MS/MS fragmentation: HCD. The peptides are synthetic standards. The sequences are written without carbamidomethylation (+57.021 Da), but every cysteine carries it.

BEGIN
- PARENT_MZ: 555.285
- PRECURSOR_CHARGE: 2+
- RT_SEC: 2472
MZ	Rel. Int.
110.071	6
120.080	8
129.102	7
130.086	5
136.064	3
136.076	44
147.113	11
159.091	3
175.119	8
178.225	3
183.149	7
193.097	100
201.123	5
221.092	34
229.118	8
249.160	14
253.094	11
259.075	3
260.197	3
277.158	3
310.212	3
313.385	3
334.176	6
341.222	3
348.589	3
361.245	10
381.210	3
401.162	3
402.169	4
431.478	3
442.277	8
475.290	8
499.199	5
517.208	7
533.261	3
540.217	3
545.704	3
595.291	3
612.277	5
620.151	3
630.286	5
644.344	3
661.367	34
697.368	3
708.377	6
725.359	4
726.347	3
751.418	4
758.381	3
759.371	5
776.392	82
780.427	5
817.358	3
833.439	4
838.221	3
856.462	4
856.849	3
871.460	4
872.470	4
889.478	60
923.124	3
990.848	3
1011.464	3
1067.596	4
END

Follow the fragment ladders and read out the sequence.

The precursor m/z of 555.285 at charge 2+ translates to a neutral mass of 1108.555 Da.

The y-ion series, read from the C-terminus, with a start of 19.018 (water plus a proton):
y1 147.113: +128.095 = K
y2 260.197: +113.084 = L/I
y3 361.245: +101.048 = T
y4 475.290: +114.045 = N
y5 661.367: +186.077 = W
y6 776.392: +115.025 = D
y7 889.478: +113.086 = L/I
Going from the last y ion to the whole peptide (MH+): 220.08 = a gap that could be G + Y

b-ion ladder, read starting at the N-terminus, from a single proton (1.007):
b2 221.092: +220.085 = a gap that could be G + Y
b3 334.176: +113.084 = L/I

Result: <220.085>LDWNTLK, incomplete where a mass is shown. I and L are not distinguished.

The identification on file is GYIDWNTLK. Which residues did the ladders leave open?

The gap of 220.085 is GY, calculated 220.085.
Peptide mass: 1108.555 Da (calculated).

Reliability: secure
Assigned peaks: y1-H2O = 129.102; y1-NH3 = 130.086; immonium Y = 136.076; y1 = 147.113; immonium W = 159.091; a2 = 193.097; int(ID-CO) = 201.123; b2 = 221.092; int(ID) = 229.118; y2 = 260.197; b3 = 334.176; y3 = 361.245; y4 = 475.290; y5-NH3 = 644.344; y5 = 661.367; y6-H2O = 758.381; y6-NH3 = 759.371; y6 = 776.392; y7-H2O = 871.460; y7-H2O 13C = 872.470; y7 = 889.478